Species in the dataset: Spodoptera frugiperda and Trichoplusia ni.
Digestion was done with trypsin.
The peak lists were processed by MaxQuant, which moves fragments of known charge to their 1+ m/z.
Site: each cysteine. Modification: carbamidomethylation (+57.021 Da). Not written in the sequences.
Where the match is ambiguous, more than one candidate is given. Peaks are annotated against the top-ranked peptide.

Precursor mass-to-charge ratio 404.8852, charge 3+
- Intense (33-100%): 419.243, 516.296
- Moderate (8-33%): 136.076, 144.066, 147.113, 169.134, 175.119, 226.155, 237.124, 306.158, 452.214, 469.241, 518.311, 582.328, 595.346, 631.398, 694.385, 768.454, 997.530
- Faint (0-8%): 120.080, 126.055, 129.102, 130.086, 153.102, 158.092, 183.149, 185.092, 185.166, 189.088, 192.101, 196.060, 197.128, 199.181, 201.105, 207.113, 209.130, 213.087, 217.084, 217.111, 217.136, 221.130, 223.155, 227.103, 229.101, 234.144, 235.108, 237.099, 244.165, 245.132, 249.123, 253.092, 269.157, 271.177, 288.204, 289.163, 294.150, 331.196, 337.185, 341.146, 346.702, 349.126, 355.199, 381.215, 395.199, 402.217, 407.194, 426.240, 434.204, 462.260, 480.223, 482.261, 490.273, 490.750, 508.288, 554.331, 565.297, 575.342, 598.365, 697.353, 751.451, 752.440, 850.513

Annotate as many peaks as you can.
  158.092 y1-NH3
  175.119 y1
  185.092 internal-DP-CO
  201.105 internal-PM-CO
  209.130 b2-NH3
  213.087 internal-DP
  217.136 internal-ML-CO
  226.155 b2
  227.103 internal-PE
  229.101 internal-PM
  245.132 internal-ML
  271.177 y2-NH3
  288.204 y2
  337.185 b3-H2O
  341.146 internal-PEN
  355.199 b3
  402.217 y3-NH3
  419.243 y3
  452.214 b4-NH3
  469.241 b4
  516.296 y4
  554.331 a5
  565.297 b5-NH3
  582.328 b5
  697.353 b6

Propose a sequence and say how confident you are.
KPENIDPMLR, 0.99

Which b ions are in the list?
b2, b3, b4, b5 and b6.

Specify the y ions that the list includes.
y1, y2, y3 and y4.

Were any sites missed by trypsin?
No, none.

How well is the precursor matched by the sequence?
m/z calculated: 404.8850. Resulting error: +0.4 ppm.